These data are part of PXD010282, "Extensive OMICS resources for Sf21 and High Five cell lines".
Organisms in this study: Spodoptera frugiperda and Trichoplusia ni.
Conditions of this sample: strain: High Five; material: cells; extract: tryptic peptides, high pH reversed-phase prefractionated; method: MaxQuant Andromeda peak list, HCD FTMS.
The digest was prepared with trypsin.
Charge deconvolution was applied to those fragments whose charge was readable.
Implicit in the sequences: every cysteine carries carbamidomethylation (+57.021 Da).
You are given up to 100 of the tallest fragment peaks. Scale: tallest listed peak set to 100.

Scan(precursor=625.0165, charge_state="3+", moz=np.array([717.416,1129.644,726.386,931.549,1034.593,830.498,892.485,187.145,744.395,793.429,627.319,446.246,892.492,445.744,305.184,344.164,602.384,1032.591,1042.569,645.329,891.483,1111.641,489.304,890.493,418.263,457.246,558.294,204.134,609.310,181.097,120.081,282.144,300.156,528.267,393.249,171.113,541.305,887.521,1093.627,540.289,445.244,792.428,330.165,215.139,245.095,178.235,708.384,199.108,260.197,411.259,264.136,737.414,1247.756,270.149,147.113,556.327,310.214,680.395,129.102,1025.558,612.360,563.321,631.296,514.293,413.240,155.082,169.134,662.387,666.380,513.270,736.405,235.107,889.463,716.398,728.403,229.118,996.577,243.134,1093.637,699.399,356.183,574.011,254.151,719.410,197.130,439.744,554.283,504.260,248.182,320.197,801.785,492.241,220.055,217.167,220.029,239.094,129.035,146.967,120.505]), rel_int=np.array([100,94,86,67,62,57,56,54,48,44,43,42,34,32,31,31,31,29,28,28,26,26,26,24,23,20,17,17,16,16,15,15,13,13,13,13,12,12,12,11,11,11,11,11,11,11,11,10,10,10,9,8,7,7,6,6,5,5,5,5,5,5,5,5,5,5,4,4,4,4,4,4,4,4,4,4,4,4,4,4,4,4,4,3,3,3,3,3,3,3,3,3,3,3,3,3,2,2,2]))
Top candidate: M[Oxidation]PVLTSVPTTLDLALTGK
Match confidence: almost certain, 99%
Calculated mass: 1872.0278 Da | Precursor mass error: -0.1 ppm | Organism: Trichoplusia ni | Residues whose order the peaks leave open: M1-P2
Peak assignments:
717.416	y7
1129.644	y11
726.386	b7-18
931.549	y9
830.498	y8
187.145	internal LT-28
744.395	b7
627.319	b6-18
305.184	y3
344.164	b3
602.384	y6
1032.591	y10
645.329	b6
1111.641	y11-18
489.304	y5
418.263	y4
457.246	b4
558.294	b5
204.134	y2
181.097	b2-64
282.144	internal PTT-18
300.156	internal PTT
528.267	internal PTTLD
393.249	b4-64
171.113	internal PT-28
540.289	b5-18
330.165	internal TLD
215.139	internal LT
245.095	b2
199.108	internal PT
411.259	internal PVLT
147.113	y1
556.327	y11-18^2+
310.214	internal PVL
680.395	b7-64
129.102	y1-18
413.240	internal PTTL
169.134	internal PV-28
716.398	a7
229.118	internal LD
699.399	y7-18
197.130	internal PV